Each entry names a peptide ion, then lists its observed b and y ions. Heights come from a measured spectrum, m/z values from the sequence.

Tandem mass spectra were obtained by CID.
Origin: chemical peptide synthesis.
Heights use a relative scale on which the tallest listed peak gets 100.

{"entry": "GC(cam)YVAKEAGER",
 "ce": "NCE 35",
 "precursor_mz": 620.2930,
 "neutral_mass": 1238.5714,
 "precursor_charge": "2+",
 "peakList": [[760.395, 100, "y7"], [689.358, 55, "y6"], [561.263, 52, "y5"], [511.767, 42, "y9++"], [859.463, 41, "y8"], [381.123, 39, "b3"], [432.220, 36, "y4"], [1022.527, 21, "y9"], [808.366, 19, "b7"], [218.059, 14, "b2"], [361.183, 13, "y3"], [480.191, 13, "b4"], [551.228, 12, "b5"], [1065.467, 11, "b10"], [430.235, 9, "y8++"], [879.403, 7, "b8"], [679.323, 2, "b6"], [345.182, 2, "y6++"], [304.162, 1, "y2"], [440.205, 1, "b8++"], [936.424, 1, "b9"], [533.237, 1, "b10++"], [175.119, 1, "y1"], [468.716, 1, "b9++"], [281.135, 1, "y5++"], [340.165, 1, "b6++"], [1182.557, 1, "y10"]]}

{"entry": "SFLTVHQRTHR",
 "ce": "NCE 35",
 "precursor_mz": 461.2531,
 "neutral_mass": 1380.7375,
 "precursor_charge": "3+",
 "peakList": [[574.326, 100, "y9++"], [517.784, 26, "y8++"], [207.116, 25, "y3++"], [235.108, 12, "b2"], [417.726, 8, "y6++"], [449.239, 5, "b4"], [349.196, 3, "y5++"], [548.308, 3, "b5"], [604.320, 3, "b10++"], [348.192, 2, "b3"], [467.260, 2, "y7++"], [285.167, 2, "y4++"], [175.119, 2, "y1"], [647.860, 1, "y10++"], [685.367, 1, "b6"], [413.226, 1, "y3"], [485.267, 1, "b8++"], [312.178, 1, "y2"], [535.791, 1, "b9++"], [813.425, 1, "b7"], [407.216, 1, "b7++"], [697.385, 1, "y5"], [834.444, 1, "y6"], [569.327, 1, "y4"], [1070.574, 1, "b9"], [343.187, 1, "b6++"], [933.513, 1, "y7"], [969.526, 1, "b8"]]}

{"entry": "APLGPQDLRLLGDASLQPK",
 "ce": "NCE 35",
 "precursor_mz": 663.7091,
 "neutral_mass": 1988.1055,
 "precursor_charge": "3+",
 "peakList": [[854.473, 100, "y16++"], [655.893, 85, "y12++"], [825.962, 52, "y15++"], [679.341, 25, "b7"], [873.481, 16, "b17++"], [815.426, 12, "y8"], [587.851, 11, "b11++"], [643.377, 11, "y6"], [244.166, 6, "y2"], [673.875, 6, "b13++"], [339.203, 5, "b4"], [713.407, 4, "y13++"], [531.309, 4, "b10++"], [282.181, 3, "b3"], [599.351, 3, "y11++"], [758.404, 3, "y7"], [572.340, 3, "y5"], [809.452, 2, "b16++"], [709.394, 2, "b14++"], [616.362, 2, "b12++"], [928.510, 2, "y9"], [474.767, 2, "b9++"], [777.436, 2, "y14++"], [564.314, 1, "b6"], [1041.594, 1, "y10"], [485.308, 1, "y4"], [752.910, 1, "b15++"], [792.425, 1, "b8"], [372.224, 1, "y3"], [922.007, 1, "b18++"], [1061.610, 1, "b10"], [408.217, 1, "y8++"], [1310.779, 1, "y12"], [1346.743, 1, "b13"], [464.759, 1, "y9++"], [521.301, 1, "y10++"], [436.255, 1, "b5"], [948.526, 1, "b9"], [1174.694, 1, "b11"], [1231.716, 1, "b12"], [322.192, 1, "y6++"], [1617.896, 1, "b16"], [1417.780, 1, "b14"], [1504.812, 1, "b15"]]}

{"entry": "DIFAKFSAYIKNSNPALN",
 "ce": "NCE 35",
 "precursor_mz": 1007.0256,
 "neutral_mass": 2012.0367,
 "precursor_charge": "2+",
 "peakList": [[940.999, 100, "b17++"], [1156.604, 57, "b10"], [1599.817, 49, "b14"], [857.448, 42, "y8"], [1438.733, 30, "y13"], [1133.595, 30, "y10"], [1291.664, 29, "y12"], [722.387, 25, "b6"], [970.532, 23, "y9"], [884.457, 22, "b16++"], [414.235, 21, "y4"], [1043.520, 21, "b9"], [949.512, 19, "y17++"], [880.456, 18, "b8"], [809.419, 17, "b7"], [1204.632, 17, "y11"], [447.224, 14, "b4"], [1284.699, 13, "b11"], [892.970, 10, "y16++"], [376.187, 10, "b3"], [1485.774, 10, "b13"], [800.412, 8, "b14++"], [783.917, 7, "y14++"], [575.319, 6, "b5"], [1566.828, 5, "y14"], [819.436, 5, "y15++"], [1398.742, 5, "b12"], [729.353, 4, "y7"], [743.390, 4, "b13++"], [528.278, 3, "y5"], [848.938, 3, "b15++"], [1637.865, 2, "y15"], [1767.906, 2, "b16"], [646.336, 1, "y12++"], [615.310, 1, "y6"], [699.874, 1, "b12++"], [719.870, 1, "y13++"], [567.301, 1, "y10++"], [522.263, 1, "b9++"], [1696.869, 1, "b15"], [317.182, 1, "y3"], [1784.933, 1, "y16"], [1880.990, 1, "b17"], [1898.017, 1, "y17"]]}

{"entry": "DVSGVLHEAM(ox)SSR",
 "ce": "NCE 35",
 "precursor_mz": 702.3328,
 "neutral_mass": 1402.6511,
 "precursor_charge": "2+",
 "peakList": [[833.357, 100, "y7"], [595.285, 89, "y11++"], [946.441, 85, "y8"], [644.819, 63, "y12++"], [567.255, 31, "y5"], [551.769, 25, "y10++"], [837.410, 25, "b8"], [696.298, 25, "y6"], [458.225, 23, "b5"], [571.309, 19, "b6"], [417.182, 16, "y7++"], [359.156, 15, "b4"], [473.724, 14, "y8++"], [496.218, 14, "y4"], [1189.563, 13, "y11"], [908.447, 12, "b9"], [1055.483, 9, "b10"], [349.183, 8, "y3"], [1102.531, 6, "y10"], [708.367, 5, "b7"], [523.258, 4, "y9++"], [1045.510, 4, "y9"], [1229.547, 4, "b12"], [262.151, 3, "y2"], [1142.515, 3, "b11"], [215.103, 3, "b2"], [615.277, 2, "b12++"], [302.135, 1, "b3"], [528.245, 1, "b10++"], [348.653, 1, "y6++"]]}

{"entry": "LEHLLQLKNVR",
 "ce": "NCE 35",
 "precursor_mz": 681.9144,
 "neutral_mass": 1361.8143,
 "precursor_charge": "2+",
 "peakList": [[560.851, 100, "y9++"], [870.552, 55, "y7"], [757.468, 32, "y6"], [983.636, 24, "y8"], [516.325, 21, "y4"], [629.409, 20, "y5"], [380.193, 20, "b3"], [606.361, 16, "b5"], [493.277, 15, "b4"], [847.504, 14, "b7"], [388.230, 14, "y3"], [734.420, 12, "b6"], [625.372, 9, "y10++"], [975.599, 6, "b8"], [1188.710, 5, "b10"], [492.322, 4, "y8++"], [1120.695, 4, "y9"], [274.187, 2, "y2"], [1089.641, 2, "b9"], [594.859, 2, "b10++"], [435.780, 1, "y7++"], [379.238, 1, "y6++"], [424.255, 1, "b7++"], [243.134, 1, "b2"], [545.324, 1, "b9++"], [488.303, 1, "b8++"], [315.208, 1, "y5++"], [1249.738, 1, "y10"]]}

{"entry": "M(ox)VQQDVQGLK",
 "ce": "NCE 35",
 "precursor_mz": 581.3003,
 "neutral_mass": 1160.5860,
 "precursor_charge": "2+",
 "peakList": [[915.489, 100, "y8"], [787.431, 54, "y7"], [1015.488, 41, "b9"], [247.111, 27, "b2"], [317.218, 27, "y3"], [659.372, 26, "y6"], [445.277, 24, "y4"], [375.170, 22, "b3"], [845.382, 16, "b7"], [544.345, 15, "y5"], [717.324, 13, "b6"], [458.248, 11, "y8++"], [503.228, 10, "b4"], [618.255, 10, "b5"], [1014.558, 5, "y9"], [902.404, 4, "b8"], [260.197, 2, "y2"], [394.219, 2, "y7++"], [507.783, 1, "y9++"], [330.190, 1, "y6++"]]}

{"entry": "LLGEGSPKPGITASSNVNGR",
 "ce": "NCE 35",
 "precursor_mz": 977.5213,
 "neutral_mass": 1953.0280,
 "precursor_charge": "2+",
 "peakList": [[1172.602, 100, "y12"], [1397.750, 23, "y14"], [905.444, 22, "y9"], [864.437, 17, "y18++"], [699.378, 10, "y14++"], [771.405, 10, "y16++"], [804.396, 7, "y8"], [733.359, 6, "y7"], [920.979, 6, "y19++"], [1075.549, 5, "y11"], [586.805, 4, "y12++"], [1300.697, 4, "y13"], [782.441, 4, "b8"], [936.515, 4, "b10"], [646.327, 3, "y6"], [1049.599, 3, "b11"], [1221.684, 3, "b13"], [1150.647, 3, "b12"], [1018.528, 2, "y10"], [835.926, 2, "y17++"], [1308.716, 2, "b14"], [742.894, 2, "y15++"], [559.295, 2, "y5"], [557.293, 2, "b6"], [1727.867, 1, "y18"], [346.183, 1, "y3"], [879.493, 1, "b9"], [445.252, 1, "y4"], [1509.791, 1, "b16"], [1395.748, 1, "b15"], [1608.859, 1, "b17"], [890.465, 1, "b19++"], [1541.803, 1, "y16"], [861.955, 1, "b18++"], [755.399, 1, "b16++"], [698.378, 1, "b15++"], [538.278, 1, "y11++"], [470.261, 1, "b5"], [413.239, 1, "b4"], [611.346, 1, "b13++"], [1484.782, 1, "y15"], [284.197, 1, "b3"], [1722.902, 1, "b18"], [1779.924, 1, "b19"], [654.346, 1, "b7"], [1670.846, 1, "y17"], [1840.951, 1, "y19"], [650.852, 1, "y13++"]]}

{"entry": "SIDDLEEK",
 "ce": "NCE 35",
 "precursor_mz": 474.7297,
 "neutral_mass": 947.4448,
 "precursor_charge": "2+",
 "peakList": [[748.336, 100, "y6"], [201.123, 21, "b2"], [633.309, 5, "y5"], [316.150, 3, "b3"], [276.155, 2, "y2"], [405.198, 2, "y3"], [431.177, 2, "b4"], [431.214, 2, "y7++"], [518.282, 2, "y4"], [673.304, 1, "b6"], [802.346, 1, "b7"], [544.261, 1, "b5"], [147.113, 1, "y1"], [861.420, 1, "y7"], [374.672, 1, "y6++"], [317.158, 1, "y5++"]]}

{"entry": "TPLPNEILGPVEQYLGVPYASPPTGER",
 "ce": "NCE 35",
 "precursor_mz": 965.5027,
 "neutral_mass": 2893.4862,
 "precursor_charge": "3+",
 "peakList": [[1074.521, 100, "y10"], [878.498, 22, "b8"], [1131.641, 19, "b11"], [537.764, 18, "y10++"], [656.336, 17, "y6"], [1230.611, 16, "y12"], [743.368, 13, "y7"], [765.414, 11, "b7"], [935.520, 10, "b9"], [1820.979, 9, "b17"], [1388.742, 5, "b13"], [814.405, 5, "y8"], [1260.683, 5, "b12"], [652.330, 4, "b6"], [1343.695, 4, "y13"], [882.434, 4, "y16++"], [753.883, 4, "y14++"], [817.912, 4, "y15++"], [1292.158, 3, "y24++"], [559.283, 3, "y5"], [1173.590, 3, "y11"], [672.351, 2, "y13++"], [462.231, 2, "y4"], [977.469, 2, "y9"], [587.299, 2, "y11++"], [1186.610, 2, "y22++"], [1348.700, 2, "y25++"], [980.494, 2, "y18++"], [1551.805, 2, "b14"], [523.287, 1, "b5"], [1065.547, 1, "y20++"], [1243.632, 1, "y23++"], [1032.572, 1, "b10"], [1721.911, 1, "b16"], [328.672, 1, "y6++"], [1664.889, 1, "b15"], [312.192, 1, "b3"], [489.238, 1, "y9++"], [1506.759, 1, "y14"], [409.245, 1, "b4"], [304.162, 1, "y2"], [361.183, 1, "y3"], [372.188, 1, "y7++"]]}

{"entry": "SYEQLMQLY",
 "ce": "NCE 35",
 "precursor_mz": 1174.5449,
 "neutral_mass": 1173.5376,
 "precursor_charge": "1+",
 "peakList": [[993.471, 100, "b8"], [880.387, 20, "b7"], [752.328, 15, "b6"], [621.288, 9, "b5"], [795.407, 2, "y6"], [667.348, 1, "y5"], [508.204, 1, "b4"], [924.450, 1, "y7"], [554.264, 1, "y4"], [380.145, 1, "b3"], [423.224, 1, "y3"], [1087.513, 1, "y8"]]}

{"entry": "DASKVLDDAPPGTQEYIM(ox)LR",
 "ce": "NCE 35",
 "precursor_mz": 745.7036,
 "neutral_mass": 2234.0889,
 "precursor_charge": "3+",
 "peakList": [[660.834, 100, "y11++"], [915.442, 53, "b9"], [711.386, 13, "y5"], [844.394, 13, "b16++"], [844.405, 13, "b8"], [840.428, 12, "y6"], [696.353, 11, "y12++"], [917.456, 10, "y16++"], [729.378, 10, "b7"], [548.323, 9, "y4"], [614.351, 8, "b6"], [968.487, 8, "y7"], [612.308, 8, "y10++"], [1223.609, 7, "y10"], [435.238, 6, "y3"], [762.862, 5, "b15++"], [974.454, 5, "b18++"], [634.312, 5, "b13++"], [900.936, 4, "b17++"], [506.751, 4, "b10++"], [1012.495, 4, "b10"], [1030.996, 3, "b19++"], [698.341, 3, "b14++"], [535.271, 3, "y8++"], [867.922, 3, "y15++"], [1069.535, 3, "y8"], [458.225, 3, "b9++"], [501.267, 3, "b5"], [753.867, 2, "y13++"], [484.747, 2, "y7++"], [288.203, 2, "y2"], [1060.538, 2, "y19++"], [1126.556, 2, "y9"], [555.277, 1, "b11++"], [1267.616, 1, "b13"], [402.198, 1, "b4"], [1320.662, 1, "y11"], [1166.569, 1, "b12"], [583.788, 1, "b12++"], [356.197, 1, "y5++"], [274.103, 1, "b3"], [365.193, 1, "b7++"], [1109.547, 1, "b11"], [1506.726, 1, "y13"], [1395.675, 1, "b14"], [251.137, 1, "b5++"], [307.679, 1, "b6++"], [1524.718, 1, "b15"]]}

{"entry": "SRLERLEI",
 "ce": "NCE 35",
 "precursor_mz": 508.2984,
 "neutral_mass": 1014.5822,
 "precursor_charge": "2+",
 "peakList": [[442.751, 100, "b7++"], [530.330, 64, "y4"], [486.267, 61, "b4"], [772.456, 47, "y6"], [321.688, 37, "b5++"], [378.230, 31, "b6++"], [755.452, 23, "b6"], [659.372, 20, "y5"], [244.140, 16, "b2"], [464.782, 14, "y7++"], [642.368, 13, "b5"], [357.224, 12, "b3"], [884.495, 9, "b7"], [386.732, 6, "y6++"], [330.190, 6, "y5++"], [261.145, 5, "y2"], [374.229, 3, "y3"], [928.557, 1, "y7"]]}

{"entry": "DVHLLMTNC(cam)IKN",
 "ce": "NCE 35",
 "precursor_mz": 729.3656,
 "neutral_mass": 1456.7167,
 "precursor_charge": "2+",
 "peakList": [[622.318, 100, "y10++"], [993.486, 94, "y8"], [880.402, 87, "y7"], [1197.575, 86, "b10"], [671.852, 71, "y11++"], [1106.570, 66, "y9"], [465.246, 57, "b4"], [578.330, 57, "b5"], [663.339, 54, "b11++"], [352.162, 46, "b3"], [749.361, 36, "y6"], [709.370, 36, "b6"], [648.313, 26, "y5"], [1084.491, 21, "b9"], [810.418, 20, "b7"], [261.156, 15, "y2"], [534.270, 12, "y4"], [924.461, 11, "b8"], [542.749, 8, "b9++"], [599.291, 7, "b10++"], [553.788, 7, "y9++"], [497.246, 6, "y8++"], [374.240, 5, "y3"], [1325.670, 3, "b11"], [1243.629, 2, "y10"], [462.734, 2, "b8++"], [355.189, 1, "b6++"], [375.184, 1, "y6++"], [440.704, 1, "y7++"], [215.103, 1, "b2"]]}